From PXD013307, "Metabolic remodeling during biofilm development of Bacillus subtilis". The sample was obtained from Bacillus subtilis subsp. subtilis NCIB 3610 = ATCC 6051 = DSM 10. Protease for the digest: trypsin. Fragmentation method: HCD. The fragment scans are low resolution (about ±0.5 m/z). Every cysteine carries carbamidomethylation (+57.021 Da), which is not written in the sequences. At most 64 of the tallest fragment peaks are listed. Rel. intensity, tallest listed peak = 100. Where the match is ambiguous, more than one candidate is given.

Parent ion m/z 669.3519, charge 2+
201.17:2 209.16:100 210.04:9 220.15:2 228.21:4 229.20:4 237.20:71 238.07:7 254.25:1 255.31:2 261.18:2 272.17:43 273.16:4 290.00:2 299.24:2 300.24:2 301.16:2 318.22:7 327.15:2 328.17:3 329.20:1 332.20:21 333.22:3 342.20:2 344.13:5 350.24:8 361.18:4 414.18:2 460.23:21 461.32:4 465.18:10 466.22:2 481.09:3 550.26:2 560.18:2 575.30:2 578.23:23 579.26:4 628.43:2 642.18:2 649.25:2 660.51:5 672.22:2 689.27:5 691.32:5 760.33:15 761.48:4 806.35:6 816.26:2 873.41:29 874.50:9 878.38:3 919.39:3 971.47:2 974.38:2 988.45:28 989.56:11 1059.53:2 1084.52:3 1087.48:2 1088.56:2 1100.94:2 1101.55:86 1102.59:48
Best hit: HVIDIANDVWR, 0.99
Theoretical neutral mass: 1336.6888 Da | Precursor error: +0.3 ppm | Share of listed intensity explained: 78% | Backbone bonds with an ion: 8 of 10 | Source protein: Uncharacterized protein YxjH (yxjH, P42319) | Position in protein: 367-377 | Protein's organism: Bacillus subtilis | Order not fixed by the main ion series: H1-V2, W10-R11
Annotation: 361.18 (y2), 460.23 (y3), 575.30 (y4), 689.27 (y5), 760.33 (y6), 873.41 (y7), 988.45 (y8), 1101.55 (y9), 237.20 (b2), 350.24 (b3), 465.18 (b4), 578.23 (b5), 878.38 (b8), 344.13 (y2-NH3), 971.47 (y8-NH3), 1084.52 (y9-NH3), 332.20 (b3-H2O), 209.16 (a2), 550.26 (a5), 660.51 (precursor-H2O^2), 461.32 (y3 13C), 466.22 (b4 13C), 579.26 (b5 13C), 761.48 (y6 13C), 874.50 (y7 13C), 989.56 (y8 13C), 1102.59 (y9 13C)